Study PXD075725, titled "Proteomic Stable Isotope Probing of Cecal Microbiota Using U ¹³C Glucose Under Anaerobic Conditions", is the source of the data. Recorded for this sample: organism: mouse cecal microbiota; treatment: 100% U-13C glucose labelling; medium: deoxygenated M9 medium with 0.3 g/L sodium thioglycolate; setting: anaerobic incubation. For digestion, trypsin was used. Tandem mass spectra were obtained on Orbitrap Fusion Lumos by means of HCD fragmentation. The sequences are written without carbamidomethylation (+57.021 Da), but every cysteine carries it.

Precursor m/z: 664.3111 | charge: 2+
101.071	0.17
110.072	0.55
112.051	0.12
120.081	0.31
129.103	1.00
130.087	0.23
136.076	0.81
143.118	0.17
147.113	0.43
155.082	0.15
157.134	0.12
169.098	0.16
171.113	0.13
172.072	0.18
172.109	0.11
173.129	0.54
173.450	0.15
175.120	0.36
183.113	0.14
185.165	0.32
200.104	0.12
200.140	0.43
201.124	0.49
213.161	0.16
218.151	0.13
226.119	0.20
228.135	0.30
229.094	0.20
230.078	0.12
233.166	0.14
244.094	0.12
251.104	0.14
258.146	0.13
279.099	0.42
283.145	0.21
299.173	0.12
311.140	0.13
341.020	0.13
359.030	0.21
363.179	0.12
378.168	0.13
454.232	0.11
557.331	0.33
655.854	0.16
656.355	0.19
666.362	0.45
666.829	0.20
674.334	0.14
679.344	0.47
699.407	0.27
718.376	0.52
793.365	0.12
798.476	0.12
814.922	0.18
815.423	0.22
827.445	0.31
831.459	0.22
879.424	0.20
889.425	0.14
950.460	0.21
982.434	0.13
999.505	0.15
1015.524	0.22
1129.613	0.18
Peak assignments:
147.113 y1 +K
454.232 y4 +YSG
679.344 y6 +PQ
879.424 y8 +AE
950.460 y9 +A
279.099 b2 +YD
378.168 b3 +V
129.103 y1-H2O
130.087 y1-NH3
251.104 a2
101.071 immonium Q
136.076 immonium Y
Possible identities: {"YDVAAEPQYSGK": "99%"}
Mods: none
Calculated mass: 1326.6092 Da
Precursor error: -1.2 ppm
Precursor neutral mass: 1326.608 Da
Peptide ends: one end was not made by the enzyme